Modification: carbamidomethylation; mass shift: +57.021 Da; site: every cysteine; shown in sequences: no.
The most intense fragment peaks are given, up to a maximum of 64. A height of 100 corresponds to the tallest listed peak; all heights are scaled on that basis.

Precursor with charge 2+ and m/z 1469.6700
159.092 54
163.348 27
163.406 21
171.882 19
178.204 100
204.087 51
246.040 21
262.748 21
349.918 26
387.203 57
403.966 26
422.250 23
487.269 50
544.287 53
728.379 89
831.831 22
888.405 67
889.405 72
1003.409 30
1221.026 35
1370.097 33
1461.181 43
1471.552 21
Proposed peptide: SIWLSQMSCSGREATLQDCPSGPWGK
Probability: 0.60
Could also be: none
Neutral mass: 2937.325 Da
Assigned peaks: 159.092 is imm. W; 387.203 is b3+; 487.269 is y4+; 544.287 is y5+; 728.379 is y7+; 888.405 is y8+; 889.405 is y8+ 13C; 1461.181 is prec-NH3++

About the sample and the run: Species: Macaca mulatta. Sample conditions: material: depleted plasma; health: cortical injury of primary motor cortex; time: 14 days after injury (before second infusion). Digestion was done with trypsin. Spectra were recorded on Orbitrap Fusion Lumos using HCD fragmentation.